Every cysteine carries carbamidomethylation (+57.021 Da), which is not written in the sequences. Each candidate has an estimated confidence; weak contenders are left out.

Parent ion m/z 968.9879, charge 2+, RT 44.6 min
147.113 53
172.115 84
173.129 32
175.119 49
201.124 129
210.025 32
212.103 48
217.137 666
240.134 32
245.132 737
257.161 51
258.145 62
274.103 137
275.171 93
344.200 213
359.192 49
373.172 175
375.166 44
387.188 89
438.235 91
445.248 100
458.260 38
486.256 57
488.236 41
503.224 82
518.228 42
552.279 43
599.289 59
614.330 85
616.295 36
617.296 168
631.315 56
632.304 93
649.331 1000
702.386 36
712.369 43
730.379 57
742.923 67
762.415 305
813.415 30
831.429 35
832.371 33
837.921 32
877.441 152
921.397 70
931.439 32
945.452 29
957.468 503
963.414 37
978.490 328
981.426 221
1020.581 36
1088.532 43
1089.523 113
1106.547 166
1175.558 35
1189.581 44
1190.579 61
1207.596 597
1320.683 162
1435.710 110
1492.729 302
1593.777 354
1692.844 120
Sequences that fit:
1. MIVTGDITQTDLPNYQK - 0.99
Elemental formula: C84H137N21O29S
Theoretical neutral mass: 1935.9612 Da
Precursor error: +0.0 ppm
Matched intensity: 82%
Bond coverage: 15 of 16
Protein match: PhoH-like protein (slr2047, P73090)
Residues: 258-274
Organism: Synechocystis sp.
Stretches of unproven order: M1-I2
Fragment annotation: 147.113 [y1]; 275.171 [y2]; 438.235 [y3]; 552.279 [y4]; 649.331 [y5]; 762.415 [y6]; 877.441 [y7]; 978.490 [y8]; 1106.547 [y9]; 1207.596 [y10]; 1320.683 [y11]; 1435.710 [y12]; 1492.729 [y13]; 1593.777 [y14]; 1692.844 [y15]; 245.132 [b2]; 344.200 [b3]; 445.248 [b4]; 617.296 [b6]; 730.379 [b7]; 831.429 [b8]; 1175.558 [b11]; 257.161 [y2-H2O]; 258.145 [y2-NH3]; 632.304 [y5-NH3]; 1088.532 [y9-H2O]; 1089.523 [y9-NH3]; 1189.581 [y10-H2O]; 1190.579 [y10-NH3]; 837.921 [y15-H2O++]; 599.289 [b6-H2O]; 712.369 [b7-H2O]; 813.415 [b8-H2O]; 217.137 [a2]; 702.386 [a7]; 173.129 [internal-VT-CO]; 201.124 [internal-VT]; 212.103 [internal-PN]; 274.103 [internal-TGD]; 373.172 [internal-VTGD]; 375.166 [internal-PNY]; 387.188 [internal-TGDI]; 503.224 [internal-PNYQ]

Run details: Species: Synechocystis sp. PCC 6803 substr. GT-I. Sample details: strain: PCC 6803 substrain GT-I; material: cells; medium: BG-11; setting: turbidostat photobioreactor, artificial day-night light regime, 7% CO2. Cleavage enzyme: trypsin. Note that the data were acquired on Q Exactive HF with HCD fragmentation.